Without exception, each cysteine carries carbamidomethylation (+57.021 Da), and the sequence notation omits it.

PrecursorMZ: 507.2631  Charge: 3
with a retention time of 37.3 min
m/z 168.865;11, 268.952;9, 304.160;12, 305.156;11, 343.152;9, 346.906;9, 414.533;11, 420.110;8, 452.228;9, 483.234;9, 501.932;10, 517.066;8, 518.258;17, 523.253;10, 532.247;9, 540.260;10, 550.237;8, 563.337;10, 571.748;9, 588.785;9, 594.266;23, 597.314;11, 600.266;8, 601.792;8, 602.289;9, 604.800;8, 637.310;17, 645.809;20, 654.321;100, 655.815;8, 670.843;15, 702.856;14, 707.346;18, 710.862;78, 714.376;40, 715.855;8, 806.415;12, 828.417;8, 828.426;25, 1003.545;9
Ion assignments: 304.160 y2, 483.234 y8^2+, 518.258 y4, 540.260 y9^2+, 645.809 y11-NH3^2+, 654.321 y11^2+, 710.862 y12^2+, 714.376 y6, 806.415 b7, 828.417 y7
Hits: {"VLDLNHNPVVDER": "99%"}
Mods: none
Theoretical neutral mass: 1518.7791 Da
Matched intensity: 48%
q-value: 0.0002
Protein's organism: Candidatus Lokiarchaeum
Residues whose order the peaks leave open: D3-L4, P8-V9, V10-D11, E12-R13

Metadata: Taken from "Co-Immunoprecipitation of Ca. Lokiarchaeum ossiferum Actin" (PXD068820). The biological material was derived from Candidatus Lokiarchaeum ossiferum. Experimental condition: material: formaldehyde-crosslinked cell lysate; treatment: anti-Lokiactin antibody pull-down; extract: immunoprecipitation, on-bead digest. The sample was digested using trypsin. For these measurements the instrument was timsTOF HT.